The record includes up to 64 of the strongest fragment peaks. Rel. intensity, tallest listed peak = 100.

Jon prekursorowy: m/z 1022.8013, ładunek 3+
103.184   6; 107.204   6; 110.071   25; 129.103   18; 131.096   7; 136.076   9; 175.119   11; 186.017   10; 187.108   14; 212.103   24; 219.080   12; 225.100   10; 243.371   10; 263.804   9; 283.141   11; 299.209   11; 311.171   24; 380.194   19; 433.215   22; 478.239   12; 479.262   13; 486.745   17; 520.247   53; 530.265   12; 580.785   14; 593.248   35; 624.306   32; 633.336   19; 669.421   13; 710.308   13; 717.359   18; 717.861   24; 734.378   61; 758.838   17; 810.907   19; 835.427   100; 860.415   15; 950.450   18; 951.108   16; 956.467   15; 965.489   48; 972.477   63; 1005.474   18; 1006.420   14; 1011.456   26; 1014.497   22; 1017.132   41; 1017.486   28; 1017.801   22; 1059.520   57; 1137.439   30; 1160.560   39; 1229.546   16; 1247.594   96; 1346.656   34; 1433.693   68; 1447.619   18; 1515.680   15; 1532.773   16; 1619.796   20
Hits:
  EESRMSGEC(+57.02)APNVSVSVSTSHTTISGGGSR, high
Modifications: carbamidomethylation on C9
Monoisotopic mass: 3065.3778 Da
Error: +1.4 ppm
Cleavages seen: 15 of 29
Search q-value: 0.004
From protein: Keratin, type II cytoskeletal 1 (KRT1, P04264)
Residues: 489-518
Protein's organism: Homo sapiens
Neutral mass: 3065.382 Da
Peptide ends: one end was not made by the enzyme
Fragment assignments:
175.119 y1
433.215 y5
520.247 y6
633.336 y7
734.378 y8
835.427 y9
972.477 y10
486.745 y10^2+
1059.520 y11
530.265 y11^2+
1160.560 y12
580.785 y12^2+
1247.594 y13
624.306 y13^2+
1346.656 y14
1433.693 y15
717.359 y15^2+
1532.773 y16
1619.796 y17
965.489 y20^2+
1137.439 b10
1447.619 b13
478.239 y10-NH3^2+
956.467 y20-H2O^2+
1017.132 precursor-NH3^3+
187.108 int(VS)
212.103 int(PN)
219.080 int(MS)
225.100 int(SH)
283.141 int(APN)
311.171 int(PNV)
110.071 imm H
717.861 y15^2+ iso1

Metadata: The sample originates from Caenorhabditis elegans. Recorded for this sample: material: embryo extract; extract: immunoprecipitation of GFP- or TAP-tagged protein. Digestion: trypsin. Instrument = Q Exactive.